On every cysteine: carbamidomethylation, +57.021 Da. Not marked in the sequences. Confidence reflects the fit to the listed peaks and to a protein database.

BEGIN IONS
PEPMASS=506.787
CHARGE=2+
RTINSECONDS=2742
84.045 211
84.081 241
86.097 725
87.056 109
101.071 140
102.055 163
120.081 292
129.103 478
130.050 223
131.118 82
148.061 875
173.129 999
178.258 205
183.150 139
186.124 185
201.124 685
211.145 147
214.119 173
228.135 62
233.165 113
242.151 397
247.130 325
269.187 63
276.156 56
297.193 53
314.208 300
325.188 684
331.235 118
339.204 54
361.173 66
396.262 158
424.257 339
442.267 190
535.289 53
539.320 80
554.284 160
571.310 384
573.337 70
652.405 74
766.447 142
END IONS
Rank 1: SLLQPLNVE
Estimated confidence: confident
Competing matches: none close
Modifications: none; Formula: C45H77N11O15; Calculated monoisotopic mass: 1011.5601 Da; Explained intensity: 80%; Backbone bonds with an ion: 7 of 8; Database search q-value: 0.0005; Precursor neutral mass: 1011.559 Da; Residues whose order the peaks leave open: S1-L2
Peak annotations:
173.129 → a2
148.061 → y1
86.097 → immonium L/I
201.124 → b2
325.188 → int. PLN
242.151 → int. LQ
571.310 → y5
424.257 → b4-18
247.130 → y2
314.208 → b3
130.050 → y1-18
84.045 → immonium E-18
442.267 → b4
186.124 → int. NV-28
214.119 → int. NV
102.055 → immonium E
554.284 → y5-17
211.145 → int. PL
766.447 → b7
101.071 → immonium Q
183.150 → int. PL-28
87.056 → immonium N
539.320 → b5
652.405 → b6
361.173 → y3
228.135 → int. LN
339.204 → int. LQP

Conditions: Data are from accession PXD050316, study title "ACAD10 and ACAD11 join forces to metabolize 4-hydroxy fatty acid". The sample under study is from Homo sapiens. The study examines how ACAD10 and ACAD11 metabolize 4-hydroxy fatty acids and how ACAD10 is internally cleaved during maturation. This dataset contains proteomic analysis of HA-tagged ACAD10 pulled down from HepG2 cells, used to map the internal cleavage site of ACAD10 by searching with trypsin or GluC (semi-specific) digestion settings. The proteins had been digested by Glu-C. Mass spectrometer Orbitrap Fusion Lumos, fragmentation HCD.